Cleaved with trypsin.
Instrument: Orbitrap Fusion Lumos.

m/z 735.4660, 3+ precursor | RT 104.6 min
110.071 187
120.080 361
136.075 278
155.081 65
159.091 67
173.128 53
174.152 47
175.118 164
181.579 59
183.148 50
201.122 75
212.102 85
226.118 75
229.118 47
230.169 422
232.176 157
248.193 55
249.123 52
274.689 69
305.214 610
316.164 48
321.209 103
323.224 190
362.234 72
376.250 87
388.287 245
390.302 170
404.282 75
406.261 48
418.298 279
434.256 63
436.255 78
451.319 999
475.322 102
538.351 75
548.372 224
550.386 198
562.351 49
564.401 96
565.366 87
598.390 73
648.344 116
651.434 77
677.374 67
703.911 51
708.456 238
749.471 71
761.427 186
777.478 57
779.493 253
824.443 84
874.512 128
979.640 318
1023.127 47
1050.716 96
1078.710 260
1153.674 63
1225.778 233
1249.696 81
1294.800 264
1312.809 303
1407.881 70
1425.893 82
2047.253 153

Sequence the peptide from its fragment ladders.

Precursor (3+) at m/z 735.4660: neutral mass 2203.376 Da.

y fragments, read from the C-terminus, starting with one water and one proton (19.018):
y1 451.319: +432.301 = K(+304.21)
y2 550.386: +99.067 = V
y3 651.434: +101.048 = T
y4 708.456: +57.022 = G
y5 779.493: +71.037 = A
Interval from the last y ion to the full peptide (MH+): 1424.89 = a gap of unknown composition

Start at 1.007 (a proton) and follow the b series from the N-terminus:
b1 418.298: +417.291 = L/I with the terminal +304.21
b3 979.640: +561.342 = a gap, perhaps E + K(+304.21)
b4 1078.710: +99.070 = V
b5 1225.778: +147.068 = F
b6 1312.809: +87.031 = S
b7 1425.893: +113.084 = L/I

Partial sequence: [TMTpro]-L[gap 561.342]VFSLAGTVK[TMTpro]. Any L could be I.

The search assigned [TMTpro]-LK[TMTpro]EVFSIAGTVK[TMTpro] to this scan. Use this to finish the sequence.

K[TMTpro]E accounts for the 561.342 gap (calc. 561.345).
Total: 2203.376 Da calculated, 2203.376 Da from the precursor.

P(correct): 0.99
Annotation:
  120.08 F immonium
  173.13 internal SI-CO
  201.12 internal SI
  229.12 internal EV
  305.21 tag ion
  390.30 a1
  418.30 b1
  451.32 y1
  550.39 y2
  562.35 internal K[TMTpro]E
  651.43 y3
  708.46 y4
  777.48 b9++
  779.49 y5
  979.64 b3
  1050.72 a4
  1078.71 b4
  1225.78 b5
  1294.80 b6-H2O
  1312.81 b6
  1407.88 b7-H2O
  1425.89 b7